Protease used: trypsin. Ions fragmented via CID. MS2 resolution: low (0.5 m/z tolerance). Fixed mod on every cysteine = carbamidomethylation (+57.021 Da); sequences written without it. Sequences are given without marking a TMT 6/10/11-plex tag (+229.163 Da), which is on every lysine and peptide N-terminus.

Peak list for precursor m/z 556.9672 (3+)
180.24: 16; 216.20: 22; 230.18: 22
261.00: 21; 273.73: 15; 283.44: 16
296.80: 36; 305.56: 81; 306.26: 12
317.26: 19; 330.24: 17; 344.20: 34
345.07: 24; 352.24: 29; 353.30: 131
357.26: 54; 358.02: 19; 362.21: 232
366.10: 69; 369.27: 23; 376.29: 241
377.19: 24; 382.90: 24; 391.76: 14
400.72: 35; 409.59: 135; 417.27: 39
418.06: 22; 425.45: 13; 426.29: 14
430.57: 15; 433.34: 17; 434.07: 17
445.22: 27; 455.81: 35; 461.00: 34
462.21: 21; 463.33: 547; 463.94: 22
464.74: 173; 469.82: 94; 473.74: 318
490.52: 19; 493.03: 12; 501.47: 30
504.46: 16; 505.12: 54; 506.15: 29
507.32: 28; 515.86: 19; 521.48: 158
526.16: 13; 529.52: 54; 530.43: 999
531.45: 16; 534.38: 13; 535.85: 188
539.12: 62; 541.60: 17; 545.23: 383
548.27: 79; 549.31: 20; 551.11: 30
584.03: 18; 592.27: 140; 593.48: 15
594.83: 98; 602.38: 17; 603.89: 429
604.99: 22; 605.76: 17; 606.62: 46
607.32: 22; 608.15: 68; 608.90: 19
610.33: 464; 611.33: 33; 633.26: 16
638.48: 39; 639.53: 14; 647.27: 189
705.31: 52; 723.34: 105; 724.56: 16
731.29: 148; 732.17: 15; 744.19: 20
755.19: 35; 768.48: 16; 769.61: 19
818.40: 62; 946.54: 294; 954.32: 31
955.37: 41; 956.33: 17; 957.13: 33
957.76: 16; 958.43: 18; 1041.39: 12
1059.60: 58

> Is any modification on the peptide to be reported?
Yes, the peptide has oxidation on M9.

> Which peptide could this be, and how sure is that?
#1 SPSTESQLM[Oxidation]SK: almost certain, 99%

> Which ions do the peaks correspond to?
305.56: y3²⁺, 362.21: y4²⁺, 376.29: y1, 377.19: y1+i, 400.72: b6-H2O²⁺, 409.59: b6²⁺, 463.33: y2, 464.74: b7-H2O²⁺, 469.82: y6²⁺, 473.74: b7²⁺, 521.48: b8-H2O²⁺, 530.43: b8²⁺, 592.27: y3-H2O, 594.83: b9-H2O²⁺, 603.89: b9²⁺, 610.33: y3, 611.33: y3+i, 647.27: b10²⁺, 723.34: y4, 731.29: b5, 732.17: b5+i, 818.40: b6, 946.54: b7, 1059.60: b8

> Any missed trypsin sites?
None.